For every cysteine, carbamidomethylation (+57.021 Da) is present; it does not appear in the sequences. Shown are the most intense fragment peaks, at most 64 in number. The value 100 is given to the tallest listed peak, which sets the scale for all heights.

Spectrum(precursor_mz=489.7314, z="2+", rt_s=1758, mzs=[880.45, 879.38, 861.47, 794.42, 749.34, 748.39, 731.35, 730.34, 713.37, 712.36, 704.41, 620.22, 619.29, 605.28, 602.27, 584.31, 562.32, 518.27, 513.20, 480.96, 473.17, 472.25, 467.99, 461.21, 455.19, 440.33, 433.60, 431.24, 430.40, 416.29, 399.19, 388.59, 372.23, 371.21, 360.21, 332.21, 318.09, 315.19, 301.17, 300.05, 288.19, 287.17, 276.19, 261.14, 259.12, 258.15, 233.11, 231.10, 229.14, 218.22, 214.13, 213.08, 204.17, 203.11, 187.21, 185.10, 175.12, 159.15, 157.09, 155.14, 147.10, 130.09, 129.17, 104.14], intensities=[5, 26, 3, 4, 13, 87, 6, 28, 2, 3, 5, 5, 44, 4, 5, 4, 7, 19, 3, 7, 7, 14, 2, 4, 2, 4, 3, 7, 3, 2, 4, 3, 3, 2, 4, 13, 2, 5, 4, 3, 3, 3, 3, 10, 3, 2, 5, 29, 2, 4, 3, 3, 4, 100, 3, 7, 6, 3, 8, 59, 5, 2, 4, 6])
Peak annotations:
  147.10 y1 +K
  218.22 y2 +A
  619.29 y6
  748.39 y7 +E
  879.38 y8 +M
  231.10 b2 +VM
  360.21 b3 +E
  129.17 y1-18
  315.19 y3-17
  602.27 y6-17
  730.34 y7-18
  861.47 y8-18
  213.08 b2-18
  203.11 a2
  332.21 y3 or a3
  518.27 y5 or b5
  104.14 Imm-M
  620.22 y6 iso1
  749.34 y7 iso1
  880.45 y8 iso1
Putative peptide: VMETGENAK (confidence 99%)
Modifications: none
Precursor mass error: -0.6 ppm
Share of listed intensity explained: 63%
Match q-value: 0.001
Protein: Putative major capsid protein (SPN3US_0075, G5DEG8)
Protein positions: 226-234
Organism: Salmonella phage
Order taken from the database: T4-N7

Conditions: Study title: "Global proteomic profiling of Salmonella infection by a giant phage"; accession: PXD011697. organism=Salmonella phage SPN3US. For digestion, trypsin was used. Measurements were performed with Orbitrap Fusion Lumos as the instrument. Fragment masses are of low resolution, good to about 0.5 m/z.